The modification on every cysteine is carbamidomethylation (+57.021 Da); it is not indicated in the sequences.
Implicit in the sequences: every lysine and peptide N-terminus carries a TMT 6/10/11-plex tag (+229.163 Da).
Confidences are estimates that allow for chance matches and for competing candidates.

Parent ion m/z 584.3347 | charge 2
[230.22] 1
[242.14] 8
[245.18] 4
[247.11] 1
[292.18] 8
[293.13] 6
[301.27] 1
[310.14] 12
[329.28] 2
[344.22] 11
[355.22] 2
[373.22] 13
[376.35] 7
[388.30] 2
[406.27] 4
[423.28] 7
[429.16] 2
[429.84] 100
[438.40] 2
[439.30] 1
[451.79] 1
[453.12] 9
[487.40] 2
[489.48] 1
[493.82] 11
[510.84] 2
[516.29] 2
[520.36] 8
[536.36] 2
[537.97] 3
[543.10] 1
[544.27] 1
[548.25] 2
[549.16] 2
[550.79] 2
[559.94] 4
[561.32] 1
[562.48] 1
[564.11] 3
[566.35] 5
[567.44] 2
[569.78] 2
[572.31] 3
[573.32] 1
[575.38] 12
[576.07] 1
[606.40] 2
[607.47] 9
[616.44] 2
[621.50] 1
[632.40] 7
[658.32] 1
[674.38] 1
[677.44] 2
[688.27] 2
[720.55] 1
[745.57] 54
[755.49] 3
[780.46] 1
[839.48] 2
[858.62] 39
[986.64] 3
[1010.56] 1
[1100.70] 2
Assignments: 310.14 y2 +QY; 423.28 y3 +L; 536.36 y4 +L; 632.40 b4; 745.57 b5 +L; 858.62 b6 +L; 986.64 b7 +Q; 292.18 y2-H2O; 406.27 y3-NH3; 575.38 precursor-H2O^2
Candidate: ASPFLLQY
Confidence in the match: confident, 99%
Modified residues: only the fixed ones
Molecular formula: C54[13C]4H87N10[15N]O14
Monoisotopic mass: 1166.6539 Da
Mass error: +0.9 ppm
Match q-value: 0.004
Residues the ladder does not order: A1-F4

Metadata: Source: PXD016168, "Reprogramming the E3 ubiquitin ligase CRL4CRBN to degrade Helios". The sample was taken from Homo sapiens. The sample: run type: fraction series; strain: Jurkat; material: cells; health: T-cell acute lymphoblastic leukemia cell line; time: 4 hours; tmt channels: vehicle (DMSO) x3, ALV1 1 µM, ALV2 1 µM; fraction: 18. enzyme=trypsin. The peptide ions were fragmented by CID; the mass spectrometer was Orbitrap Fusion Lumos. MS2 resolution: low (0.5 m/z tolerance).